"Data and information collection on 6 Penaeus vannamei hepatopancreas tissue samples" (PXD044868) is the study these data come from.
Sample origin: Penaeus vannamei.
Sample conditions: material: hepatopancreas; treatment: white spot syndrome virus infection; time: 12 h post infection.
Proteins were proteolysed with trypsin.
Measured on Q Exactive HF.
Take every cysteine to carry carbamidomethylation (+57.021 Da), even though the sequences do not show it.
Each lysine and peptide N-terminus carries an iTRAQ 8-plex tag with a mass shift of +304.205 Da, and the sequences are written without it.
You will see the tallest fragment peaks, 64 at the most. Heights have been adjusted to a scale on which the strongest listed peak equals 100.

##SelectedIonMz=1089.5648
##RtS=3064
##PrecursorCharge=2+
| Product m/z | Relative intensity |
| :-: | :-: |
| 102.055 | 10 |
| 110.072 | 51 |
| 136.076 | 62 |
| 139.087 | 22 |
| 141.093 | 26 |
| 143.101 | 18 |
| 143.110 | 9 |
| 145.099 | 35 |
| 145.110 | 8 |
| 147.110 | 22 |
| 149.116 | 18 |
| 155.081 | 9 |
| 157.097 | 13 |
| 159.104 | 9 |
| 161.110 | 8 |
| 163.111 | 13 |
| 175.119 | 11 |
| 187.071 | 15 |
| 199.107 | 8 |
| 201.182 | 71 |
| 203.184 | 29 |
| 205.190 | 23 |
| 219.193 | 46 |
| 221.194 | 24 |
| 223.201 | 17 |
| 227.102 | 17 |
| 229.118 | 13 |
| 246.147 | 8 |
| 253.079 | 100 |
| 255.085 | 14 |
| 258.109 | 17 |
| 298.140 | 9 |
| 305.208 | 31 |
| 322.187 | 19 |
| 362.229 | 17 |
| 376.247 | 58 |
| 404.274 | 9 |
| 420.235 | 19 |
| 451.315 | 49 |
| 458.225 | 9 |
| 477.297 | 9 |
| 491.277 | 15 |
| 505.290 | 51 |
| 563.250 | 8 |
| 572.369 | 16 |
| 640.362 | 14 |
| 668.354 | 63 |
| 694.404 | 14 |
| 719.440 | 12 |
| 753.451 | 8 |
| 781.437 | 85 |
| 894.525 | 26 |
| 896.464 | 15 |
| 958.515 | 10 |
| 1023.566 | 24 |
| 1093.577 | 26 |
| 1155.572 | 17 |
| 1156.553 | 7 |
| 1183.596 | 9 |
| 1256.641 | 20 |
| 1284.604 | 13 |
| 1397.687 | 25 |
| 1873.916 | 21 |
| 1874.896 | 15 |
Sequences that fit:
#1 AEYILECVDSGGEK: 0.99
Molecular formula: C80[13C]14H152N22[15N]2O32S | Calculated mass: 2177.1136 Da | Precursor mass error: +0.7 ppm | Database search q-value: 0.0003 | Species: Penaeus vannamei | Measured neutral mass: 2177.115 Da | Order not shown by the fragments: G11-E13
Fragment assignments: 102.055 [E immonium], 136.076 [Y immonium], 376.247 [b1], 451.315 [y1], 477.297 [a2], 505.290 [b2], 640.362 [a3], 668.354 [b3], 694.404 [y4], 781.437 [b4], 894.525 [b5], 896.464 [y6], 1023.566 [b6], 1155.572 [y8], 1183.596 [b7], 1284.604 [y9], 1397.687 [b9]